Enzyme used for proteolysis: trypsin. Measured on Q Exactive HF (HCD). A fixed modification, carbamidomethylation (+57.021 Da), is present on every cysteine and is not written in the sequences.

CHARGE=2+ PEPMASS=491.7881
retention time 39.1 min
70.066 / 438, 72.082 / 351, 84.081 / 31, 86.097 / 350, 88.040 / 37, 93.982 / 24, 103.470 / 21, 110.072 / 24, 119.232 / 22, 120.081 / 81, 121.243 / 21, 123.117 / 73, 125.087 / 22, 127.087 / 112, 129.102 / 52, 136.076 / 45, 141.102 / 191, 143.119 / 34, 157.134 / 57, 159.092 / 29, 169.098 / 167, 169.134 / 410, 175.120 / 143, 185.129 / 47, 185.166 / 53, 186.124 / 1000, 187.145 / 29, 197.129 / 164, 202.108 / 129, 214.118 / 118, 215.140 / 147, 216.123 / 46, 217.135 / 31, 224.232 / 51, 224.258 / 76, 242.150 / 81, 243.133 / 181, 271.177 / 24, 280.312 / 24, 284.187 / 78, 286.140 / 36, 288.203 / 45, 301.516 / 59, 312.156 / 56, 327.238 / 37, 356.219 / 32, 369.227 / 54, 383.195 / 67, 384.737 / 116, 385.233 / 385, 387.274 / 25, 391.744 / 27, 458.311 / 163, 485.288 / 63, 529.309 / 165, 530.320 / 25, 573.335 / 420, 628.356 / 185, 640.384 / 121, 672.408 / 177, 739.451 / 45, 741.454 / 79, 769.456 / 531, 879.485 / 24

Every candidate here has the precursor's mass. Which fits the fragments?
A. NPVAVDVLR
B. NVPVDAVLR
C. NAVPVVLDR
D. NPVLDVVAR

It's B: NVPVDAVLR.

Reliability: 0.99
Fragment assignments: 70.066 immonium P, 72.082 immonium V, 86.097 immonium L/I, 88.040 immonium D, 169.134 int(VP-CO), 175.120 y1, 186.124 a2, 197.129 int(VP), 214.118 b2, 271.177 y2-NH3, 286.140 int(VDA), 288.203 y2, 312.156 int(PVD), 383.195 int(PVDA), 385.233 y7++, 387.274 y3, 458.311 y4, 573.335 y5, 672.408 y6, 769.456 y7